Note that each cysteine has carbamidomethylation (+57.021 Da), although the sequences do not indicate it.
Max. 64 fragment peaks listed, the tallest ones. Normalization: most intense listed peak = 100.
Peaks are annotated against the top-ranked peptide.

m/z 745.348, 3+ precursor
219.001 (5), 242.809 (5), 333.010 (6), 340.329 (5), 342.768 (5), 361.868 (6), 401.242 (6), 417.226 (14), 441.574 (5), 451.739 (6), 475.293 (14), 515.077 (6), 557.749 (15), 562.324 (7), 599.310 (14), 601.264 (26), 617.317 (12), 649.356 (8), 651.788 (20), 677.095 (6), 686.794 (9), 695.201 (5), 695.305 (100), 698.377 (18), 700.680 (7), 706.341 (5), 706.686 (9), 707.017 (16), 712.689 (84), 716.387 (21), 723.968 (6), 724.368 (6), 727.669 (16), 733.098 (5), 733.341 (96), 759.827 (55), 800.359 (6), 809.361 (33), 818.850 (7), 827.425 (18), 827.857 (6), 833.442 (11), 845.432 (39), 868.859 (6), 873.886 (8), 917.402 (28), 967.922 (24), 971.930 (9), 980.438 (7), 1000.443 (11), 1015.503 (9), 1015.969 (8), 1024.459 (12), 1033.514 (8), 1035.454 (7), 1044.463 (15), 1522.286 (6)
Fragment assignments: y(4) 475.293 | y(5) +S 562.324 | y(6) +S 649.356 | y(8) +PS 833.442 | y(8)++ 417.226 | y(9) +S(ph) 1000.443 | y(10)++ +N 557.749 | y(11)++ +S 601.264 | y(12)++ +T 651.788 | y(13)++ +S 695.305 | y(14)++ +E 759.827 | y(15)++ +V 809.361 | y(16)++ +E 873.886 | y(17)++ +S 917.402 | y(18)++ +T 967.922 | y(19)++ +I 1024.459 | b(4) 401.242 | b(6) +SE 617.317 | b(7) +V 716.387 | b(8) +E 845.432 | b(10) +ST 1033.514 | y(9)-H3PO4++ 451.739 | y(13)-NH3++ 686.794 | y(15)-H2O++ 800.359 | b(6)-H2O 599.310 | b(7)-H2O 698.377 | b(8)-H2O 827.425 | b(10)-H2O 1015.503 | prec-H3PO4+++ 712.689
Peptide call: VSITSEVESTSNS(ph)PSSSSLQK [98%]
Elemental formula: C87H149N24O42P
Calculated mass: 2232.9999 Da
Explained intensity: 69%
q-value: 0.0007
Protein match: Copper-transporting ATPase 1 (ATP7A, Q04656)
Location: 345-365
Species: Homo sapiens
Precursor neutral mass: 2233.022 Da
Stretches of unproven order: V1-S2, P14-S15, S18-K21

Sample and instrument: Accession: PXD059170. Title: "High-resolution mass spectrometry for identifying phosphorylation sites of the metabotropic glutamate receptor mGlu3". Taxon: Homo sapiens. The study determined cryo-EM structures of the metabotropic glutamate receptor mGlu3 bound to beta-arrestin 1 and used mass spectrometry to confirm the receptor phosphorylation sites introduced by GRK2. A single purified mGlu3-beta-arrestin1-scFv30 complex from co-transfected HEK293F cells was digested, phosphopeptide-enriched and analysed. The sample was digested using trypsin. Instrument: Orbitrap Fusion, CID.